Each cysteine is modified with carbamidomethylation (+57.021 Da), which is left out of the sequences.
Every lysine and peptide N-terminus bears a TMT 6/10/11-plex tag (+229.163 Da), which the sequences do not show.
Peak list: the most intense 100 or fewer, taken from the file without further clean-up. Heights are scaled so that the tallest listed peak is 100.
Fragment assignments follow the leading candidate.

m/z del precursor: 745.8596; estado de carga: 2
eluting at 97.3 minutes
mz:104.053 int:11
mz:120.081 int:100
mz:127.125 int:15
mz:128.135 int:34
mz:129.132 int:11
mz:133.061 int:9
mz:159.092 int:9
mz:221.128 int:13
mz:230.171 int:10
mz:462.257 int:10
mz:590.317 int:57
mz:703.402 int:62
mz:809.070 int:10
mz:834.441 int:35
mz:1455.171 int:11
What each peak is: {"120.081": "imm(F)", "703.402": "b4", "590.317": "b3", "128.135": "tag reporter", "127.125": "tag reporter", "104.053": "imm(M)", "129.132": "tag reporter", "230.171": "tag ion"}
Candidates, best first:
1. NVM(ox)LDAYFCL (about even)
Observed mass: 1489.705 Da

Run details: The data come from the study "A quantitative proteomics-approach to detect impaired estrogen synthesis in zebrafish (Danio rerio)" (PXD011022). The sample originates from Danio rerio. Sample conditions: material: testis; time: 21 days exposure. Digestion protease: trypsin. The mass spectrometer used for acquisition was Q Exactive.